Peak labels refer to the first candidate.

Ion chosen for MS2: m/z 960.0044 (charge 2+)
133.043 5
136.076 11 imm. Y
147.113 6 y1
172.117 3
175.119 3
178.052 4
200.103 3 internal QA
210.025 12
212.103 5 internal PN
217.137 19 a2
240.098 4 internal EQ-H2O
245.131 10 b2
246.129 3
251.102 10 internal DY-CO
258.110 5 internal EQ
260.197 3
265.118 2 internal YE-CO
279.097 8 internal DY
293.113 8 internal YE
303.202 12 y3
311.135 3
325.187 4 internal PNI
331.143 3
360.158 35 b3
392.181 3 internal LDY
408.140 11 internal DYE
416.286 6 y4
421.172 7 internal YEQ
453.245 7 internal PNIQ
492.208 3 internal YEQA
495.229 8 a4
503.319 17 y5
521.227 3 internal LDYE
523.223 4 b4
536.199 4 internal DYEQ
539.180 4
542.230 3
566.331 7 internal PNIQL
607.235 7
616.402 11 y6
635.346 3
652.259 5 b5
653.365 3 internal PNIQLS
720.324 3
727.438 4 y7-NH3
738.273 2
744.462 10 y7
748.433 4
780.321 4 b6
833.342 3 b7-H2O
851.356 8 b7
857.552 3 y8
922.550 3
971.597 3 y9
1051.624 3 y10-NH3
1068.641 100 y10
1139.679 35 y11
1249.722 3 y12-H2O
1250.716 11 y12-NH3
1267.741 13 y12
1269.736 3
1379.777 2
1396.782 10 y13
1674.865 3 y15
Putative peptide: MLDYEQAPNIQLSIGVK
ID confidence: 99%
PTMs: none
Molecular formula: C85H139N21O27S
Calculated mass: 1917.9870 Da
Precursor mass error: +3.8 ppm
Bonds covered: 14 of 16
Protein match: Desmoglein-4 (DSG4, Q86SJ6)
Location: 336-352
Observed mass: 1917.994 Da

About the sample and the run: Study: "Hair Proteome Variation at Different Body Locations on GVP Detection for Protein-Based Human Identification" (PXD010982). The sample originates from Homo sapiens. The study examines how the hair proteome varies between body locations (head, arm, pubic) and whether this affects detection of genetically variant peptides used for protein-based human identification. Single one-inch hairs from three individuals, four replicate hairs per body location, were analysed by bottom-up proteomics, including one replicate set prepared by protein/DNA co-extraction. Single hairs solubilised by ultrasonication in DTT/ammonium bicarbonate/sodium dodecanoate, alkylated, detergent removed by ethyl acetate extraction, spin-filter concentrated, trypsin digested; nano-LC C18 107-min gradient, Q Exactive Plus, positive mode, data-dependent top-10 HCD. The sample: material: hair. Protease used: trypsin. Which fragmentation method? HCD.